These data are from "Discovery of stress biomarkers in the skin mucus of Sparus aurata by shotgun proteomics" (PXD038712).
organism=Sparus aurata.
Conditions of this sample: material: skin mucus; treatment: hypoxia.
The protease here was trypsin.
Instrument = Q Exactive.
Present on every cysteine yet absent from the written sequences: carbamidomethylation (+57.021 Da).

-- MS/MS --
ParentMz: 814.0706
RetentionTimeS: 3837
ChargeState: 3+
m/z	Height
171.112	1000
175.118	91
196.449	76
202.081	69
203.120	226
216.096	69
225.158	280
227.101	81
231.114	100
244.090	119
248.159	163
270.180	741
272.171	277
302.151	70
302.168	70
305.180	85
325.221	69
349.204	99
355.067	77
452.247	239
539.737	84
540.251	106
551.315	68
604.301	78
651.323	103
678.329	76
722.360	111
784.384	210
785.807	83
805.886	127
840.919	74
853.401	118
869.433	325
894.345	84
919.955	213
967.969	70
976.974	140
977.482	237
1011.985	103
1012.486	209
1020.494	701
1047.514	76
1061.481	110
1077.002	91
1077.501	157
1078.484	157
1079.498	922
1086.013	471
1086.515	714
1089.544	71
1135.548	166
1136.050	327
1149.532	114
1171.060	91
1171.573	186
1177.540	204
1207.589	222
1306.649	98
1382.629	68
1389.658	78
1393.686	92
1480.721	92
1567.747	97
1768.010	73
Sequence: VAVMSNTGLSSSVKPEMASGSATTK, 0.99
Bond coverage: 19 of 24 | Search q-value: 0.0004 | Species: Sparus aurata | Order not fixed by the main ion series: P15-E16, S19-A22, T24-K25
Ion assignments: 248.159 = y2; 349.204 = y3; 651.323 = y7; 722.360 = y8; 853.401 = y9; 1079.498 = y11; 540.251 = y11 2+; 1207.589 = y12; 604.301 = y12 2+; 1306.649 = y13; 1393.686 = y14; 1480.721 = y15; 1567.747 = y16; 784.384 = y16 2+; 840.919 = y17 2+; 869.433 = y18 2+; 919.955 = y19 2+; 976.974 = y20 2+; 1020.494 = y21 2+; 1086.013 = y22 2+; 1135.548 = y23 2+; 1171.060 = y24 2+; 171.112 = b2; 270.180 = b3; 1047.514 = b11; 1061.481 = y11-H2O; 967.969 = y20-H2O 2+; 1011.985 = y21-NH3 2+; 1077.002 = y22-H2O 2+; 1077.501 = y22-NH3 2+; 202.081 = int. SN; 203.120 = int. VM-CO; 216.096 = int. NT; 227.101 = int. PE; 231.114 = int. VM; 302.151 = int. AVM; 325.221 = int. VKP; 977.482 = y20 2+ isotope; 1012.486 = y21-NH3 2+ isotope; 1086.515 = y22 2+ isotope; 1136.050 = y23 2+ isotope